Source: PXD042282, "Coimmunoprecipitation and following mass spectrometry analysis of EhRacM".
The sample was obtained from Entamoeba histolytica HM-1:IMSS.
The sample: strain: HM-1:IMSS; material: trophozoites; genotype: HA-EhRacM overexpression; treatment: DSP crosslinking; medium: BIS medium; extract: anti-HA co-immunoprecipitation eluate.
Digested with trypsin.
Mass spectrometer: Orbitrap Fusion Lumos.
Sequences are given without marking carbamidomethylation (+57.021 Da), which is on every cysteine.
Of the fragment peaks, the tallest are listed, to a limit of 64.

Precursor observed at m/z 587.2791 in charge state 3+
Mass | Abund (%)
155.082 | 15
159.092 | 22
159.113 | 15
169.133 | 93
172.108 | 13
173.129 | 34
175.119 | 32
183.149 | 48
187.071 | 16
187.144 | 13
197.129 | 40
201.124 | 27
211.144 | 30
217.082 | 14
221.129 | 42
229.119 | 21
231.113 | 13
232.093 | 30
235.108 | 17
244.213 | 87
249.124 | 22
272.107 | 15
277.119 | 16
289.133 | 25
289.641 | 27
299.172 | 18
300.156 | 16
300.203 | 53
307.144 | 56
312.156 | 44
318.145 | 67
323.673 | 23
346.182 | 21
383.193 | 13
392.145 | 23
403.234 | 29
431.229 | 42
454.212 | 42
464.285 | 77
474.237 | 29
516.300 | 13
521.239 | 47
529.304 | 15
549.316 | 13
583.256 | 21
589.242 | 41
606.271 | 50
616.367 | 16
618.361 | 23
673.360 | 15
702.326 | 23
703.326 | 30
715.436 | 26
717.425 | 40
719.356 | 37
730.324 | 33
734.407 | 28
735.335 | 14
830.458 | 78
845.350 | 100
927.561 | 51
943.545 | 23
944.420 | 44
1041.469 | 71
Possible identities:
#1 CKPGYIPVDFEFCK (99%)
Error: +2.6 ppm
Backbone bonds with an ion: 9 of 13
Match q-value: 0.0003
Protein's organism: Entamoeba histolytica
Observed mass: 1758.815 Da
Order not fixed by the main ion series: C1-K2, P3-Y5, C13-K14
Peak assignments: y6 (845.350); y8 (1041.469); PGY internal (318.145); y2 (307.144); b5 (606.271); y8²⁺ (521.239); PVD internal (312.156); y7 (944.420); y3 (454.212); PGYI internal (431.229); b5-NH3 (589.242); b6 (719.356); y5 (730.324); b2 (289.133); b6-NH3 (702.326); DFE internal (392.145); y4 (583.256); b2-NH3 (272.107); PVDFEF internal (735.335)